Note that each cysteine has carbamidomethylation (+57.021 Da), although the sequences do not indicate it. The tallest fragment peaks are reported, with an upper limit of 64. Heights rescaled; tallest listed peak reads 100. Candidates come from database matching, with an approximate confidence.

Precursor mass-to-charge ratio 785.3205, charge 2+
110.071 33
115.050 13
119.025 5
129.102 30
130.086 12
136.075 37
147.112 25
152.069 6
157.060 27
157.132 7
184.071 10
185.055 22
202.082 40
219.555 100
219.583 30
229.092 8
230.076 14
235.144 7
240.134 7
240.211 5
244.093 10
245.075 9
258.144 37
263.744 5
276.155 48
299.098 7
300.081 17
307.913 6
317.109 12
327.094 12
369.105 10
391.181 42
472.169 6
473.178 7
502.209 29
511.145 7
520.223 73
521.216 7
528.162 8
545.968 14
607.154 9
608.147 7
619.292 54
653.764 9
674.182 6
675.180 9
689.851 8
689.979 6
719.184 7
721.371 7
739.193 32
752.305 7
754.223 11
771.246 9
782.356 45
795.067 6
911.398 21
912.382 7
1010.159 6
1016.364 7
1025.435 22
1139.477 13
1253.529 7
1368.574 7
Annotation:
y1 147.112
y2 276.155
y3 391.181
y4 520.223
y5 619.292
y6 782.356
y7 911.398
y8 1025.435
y9 1139.477
y10 1253.529
b2 202.082
b3 317.109
y1-H2O 129.102
y1-NH3 130.086
y2-H2O 258.144
y4-H2O 502.209
b2-H2O 184.071
b2-NH3 185.055
b3-H2O 299.098
b3-NH3 300.081
b5-NH3 528.162
b7-NH3 771.246
int NN 229.092
int ND 230.076
int NE 244.093
int ED 245.075
Imm-Y 136.075
Candidates:
* SNDNNNEYVEDEK (near certain)
Modifications: none; Elemental formula: C62H92N18O30; Precursor error: +2.4 ppm; Matched intensity: 59%; From protein: NOT family protein, putative (PF3D7_1417200, Q8ILS4); Species: Plasmodium falciparum; Order not fixed by the main ion series: S1-N2

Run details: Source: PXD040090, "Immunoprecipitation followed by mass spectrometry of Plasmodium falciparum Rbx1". Sample origin: Plasmodium falciparum 3D7. Recorded for this sample: genotype: episomal PfRbx1-myc expression; treatment: Myc-Trap immunoprecipitation; extract: anti-Myc immunoprecipitate eluate. Peptides were produced with trypsin as the protease. Setup: Q Exactive HF, HCD.